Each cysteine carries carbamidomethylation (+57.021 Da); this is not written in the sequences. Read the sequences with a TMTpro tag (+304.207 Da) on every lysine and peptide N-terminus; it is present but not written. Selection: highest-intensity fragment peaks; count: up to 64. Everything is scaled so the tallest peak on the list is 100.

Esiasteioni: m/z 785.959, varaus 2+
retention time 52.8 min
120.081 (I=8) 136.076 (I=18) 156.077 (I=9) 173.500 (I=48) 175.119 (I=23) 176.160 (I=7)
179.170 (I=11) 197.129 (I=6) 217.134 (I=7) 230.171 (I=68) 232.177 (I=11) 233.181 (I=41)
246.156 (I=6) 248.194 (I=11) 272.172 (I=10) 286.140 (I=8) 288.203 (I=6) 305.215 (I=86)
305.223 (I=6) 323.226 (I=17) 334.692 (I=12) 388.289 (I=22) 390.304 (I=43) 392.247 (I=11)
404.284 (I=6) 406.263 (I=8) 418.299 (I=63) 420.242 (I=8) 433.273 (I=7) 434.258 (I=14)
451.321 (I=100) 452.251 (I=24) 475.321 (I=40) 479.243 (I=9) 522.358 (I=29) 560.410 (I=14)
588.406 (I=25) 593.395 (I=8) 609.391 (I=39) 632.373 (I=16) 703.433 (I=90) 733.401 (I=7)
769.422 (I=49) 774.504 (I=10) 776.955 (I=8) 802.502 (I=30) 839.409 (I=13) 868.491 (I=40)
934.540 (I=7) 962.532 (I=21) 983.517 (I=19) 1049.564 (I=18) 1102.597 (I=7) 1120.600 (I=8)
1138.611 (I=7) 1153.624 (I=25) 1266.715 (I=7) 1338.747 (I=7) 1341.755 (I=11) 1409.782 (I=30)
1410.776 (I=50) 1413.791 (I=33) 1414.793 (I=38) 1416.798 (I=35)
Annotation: 451.321 y1 +K | 522.358 y2 +A | 609.391 y3 +S | 769.422 y4 +C | 868.491 y5 +V | 983.517 y6 +D | 1153.624 y8 +GL | 418.299 b1 +L | 475.321 b2 +G | 588.406 b3 +L | 703.433 b4 +D | 802.502 b5 +V | 962.532 b6 +C | 1049.564 b7 +S | 1120.600 b8 +A | 1102.597 b8-H2O | 390.304 a1 | 560.410 a3 | 774.504 a5 | 934.540 a6 | 776.955 precursor-H2O²⁺ | 286.140 int(GLD) | 305.215 intact tag
Candidate peptides:
1. LGLDVCSAK [almost certain]
PTMs: only the fixed ones
Cleavages seen: 8 of 8
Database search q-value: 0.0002
Protein match: trans-L-3-hydroxyproline dehydratase (L3hypdh, A6HC29)
Position in protein: 200-208
Organism: Rattus norvegicus
Measured neutral mass: 1569.903 Da

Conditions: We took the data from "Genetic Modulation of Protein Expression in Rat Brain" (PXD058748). The sample derives from Rattus norvegicus. Experimental condition: material: whole brain. Cleaved with trypsin. These are HCD spectra acquired on Orbitrap Fusion.